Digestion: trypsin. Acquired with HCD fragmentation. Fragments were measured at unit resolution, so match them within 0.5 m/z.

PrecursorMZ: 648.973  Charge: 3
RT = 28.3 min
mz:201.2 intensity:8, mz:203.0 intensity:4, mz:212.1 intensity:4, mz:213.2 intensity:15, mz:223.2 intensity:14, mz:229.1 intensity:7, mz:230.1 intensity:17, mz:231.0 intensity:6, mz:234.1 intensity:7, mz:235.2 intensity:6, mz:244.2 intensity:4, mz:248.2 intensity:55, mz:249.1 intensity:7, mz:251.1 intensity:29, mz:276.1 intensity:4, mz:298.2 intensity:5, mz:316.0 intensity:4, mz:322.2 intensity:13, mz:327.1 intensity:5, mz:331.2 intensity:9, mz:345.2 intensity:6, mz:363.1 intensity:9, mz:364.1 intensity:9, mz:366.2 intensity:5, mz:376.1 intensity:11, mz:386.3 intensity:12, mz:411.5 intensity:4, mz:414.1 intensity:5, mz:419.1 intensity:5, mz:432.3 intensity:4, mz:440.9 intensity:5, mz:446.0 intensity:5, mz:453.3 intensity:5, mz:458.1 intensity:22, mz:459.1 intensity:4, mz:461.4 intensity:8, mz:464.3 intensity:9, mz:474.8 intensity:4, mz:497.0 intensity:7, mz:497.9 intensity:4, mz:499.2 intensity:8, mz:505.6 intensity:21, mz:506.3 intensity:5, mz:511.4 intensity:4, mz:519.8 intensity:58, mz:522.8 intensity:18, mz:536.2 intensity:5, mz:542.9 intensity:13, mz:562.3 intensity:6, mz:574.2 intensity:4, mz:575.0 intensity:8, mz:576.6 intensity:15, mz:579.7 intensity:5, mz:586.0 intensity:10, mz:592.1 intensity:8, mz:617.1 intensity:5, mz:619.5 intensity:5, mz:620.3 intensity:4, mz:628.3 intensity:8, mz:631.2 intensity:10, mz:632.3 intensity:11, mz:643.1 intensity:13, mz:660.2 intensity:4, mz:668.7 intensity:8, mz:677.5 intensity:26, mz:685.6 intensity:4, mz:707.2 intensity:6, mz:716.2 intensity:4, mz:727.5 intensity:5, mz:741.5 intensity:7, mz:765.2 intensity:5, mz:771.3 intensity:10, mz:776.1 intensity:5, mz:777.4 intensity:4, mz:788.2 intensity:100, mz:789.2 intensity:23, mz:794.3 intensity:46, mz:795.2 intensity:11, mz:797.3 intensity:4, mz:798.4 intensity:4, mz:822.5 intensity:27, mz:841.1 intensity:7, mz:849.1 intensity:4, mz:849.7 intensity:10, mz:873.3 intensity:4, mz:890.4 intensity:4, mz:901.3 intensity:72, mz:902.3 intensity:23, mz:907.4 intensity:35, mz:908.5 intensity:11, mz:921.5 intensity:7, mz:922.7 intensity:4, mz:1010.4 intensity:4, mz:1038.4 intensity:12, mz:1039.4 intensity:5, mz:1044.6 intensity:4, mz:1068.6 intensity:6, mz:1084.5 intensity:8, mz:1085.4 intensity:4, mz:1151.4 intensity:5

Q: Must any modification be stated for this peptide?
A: The answer is no.

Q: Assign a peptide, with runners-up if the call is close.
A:
#1 RWDQSDLHISDQTDTK | 99%

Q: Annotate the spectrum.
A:
| m/z | ion |
|---|---|
| 248.2 | y2 |
| 363.1 | y3 |
| 464.3 | y4 |
| 592.1 | y5 |
| 707.2 | y6 |
| 794.3 | y7 |
| 907.4 | y8 |
| 1044.6 | y9 |
| 522.8 | y9(2+) |
| 458.1 | b3 |
| 788.2 | b6 |
| 901.3 | b7 |
| 1038.4 | b8 |
| 519.8 | b8(2+) |
| 1151.4 | b9 |
| 576.6 | b9(2+) |
| 677.5 | b11(2+) |
| 849.7 | b14(2+) |
| 230.1 | y2-H2O |
| 574.2 | y5-H2O |
| 771.3 | b6-NH3 |
| 643.1 | p-H2O(3+) |
| 459.1 | b3 isotope |
| 789.2 | b6 isotope |
| 795.2 | y7 isotope |
| 902.3 | b7 isotope |
| 908.5 | y8 isotope |
| 1039.4 | b8 isotope |

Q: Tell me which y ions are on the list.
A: y2, y3, y4, y5, y6, y7, y8 and y9.